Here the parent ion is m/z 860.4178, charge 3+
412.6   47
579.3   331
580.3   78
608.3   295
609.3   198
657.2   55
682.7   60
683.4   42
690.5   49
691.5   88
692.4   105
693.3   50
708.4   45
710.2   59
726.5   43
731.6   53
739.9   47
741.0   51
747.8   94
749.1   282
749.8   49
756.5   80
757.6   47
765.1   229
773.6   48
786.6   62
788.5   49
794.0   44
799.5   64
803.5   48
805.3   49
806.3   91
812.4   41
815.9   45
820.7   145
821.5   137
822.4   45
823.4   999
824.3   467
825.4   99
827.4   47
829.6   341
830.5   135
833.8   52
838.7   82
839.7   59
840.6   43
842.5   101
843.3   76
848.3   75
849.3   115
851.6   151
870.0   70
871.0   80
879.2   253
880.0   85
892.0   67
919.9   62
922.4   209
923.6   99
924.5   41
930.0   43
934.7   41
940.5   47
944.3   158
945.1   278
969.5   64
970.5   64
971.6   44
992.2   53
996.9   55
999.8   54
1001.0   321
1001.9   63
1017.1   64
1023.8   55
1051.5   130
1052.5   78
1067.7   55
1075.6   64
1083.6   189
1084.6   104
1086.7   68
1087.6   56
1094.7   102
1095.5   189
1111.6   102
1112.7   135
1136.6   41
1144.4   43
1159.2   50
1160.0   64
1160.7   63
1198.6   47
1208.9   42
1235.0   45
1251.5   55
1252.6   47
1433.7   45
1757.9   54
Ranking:
* LFSVTGHVQNPSNFEVPM(ox)GMPFK [90%]
* LFSVTGHVQNPSNFEVPMGM(ox)PFK [5%]
These differ only in where the modification sits.
Error: -1.3 ppm
Cleavages seen: 8 of 22
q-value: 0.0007
Measured neutral mass: 2578.232 Da
Order not shown by the fragments: L1-F2, S3-Q9, P11-N13, P17-M18, G19-K23
Peak labels (top candidate):
579.3  y5
823.4  y7
922.4  y8
1051.5  y9
1198.6  y10
749.1  y13++
1160.0  y21++
969.5  b9
1083.6  b10
765.1  b14++
829.6  b15++
879.2  b16++
1001.0  b18++
820.7  b15-H2O++
691.5  b13++ or y12-H2O++
806.3  y14++ or y7-NH3
580.3  y5 isotope
824.3  y7 isotope
923.6  y8 isotope
1052.5  y9 isotope
1084.6  b10 isotope

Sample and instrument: The study's record names Bathymodiolus thermophilus and Bathymodiolus azoricus. Experimental condition: material: gill tissue. Cleaved with trypsin. Fragment tolerance: 0.5 m/z.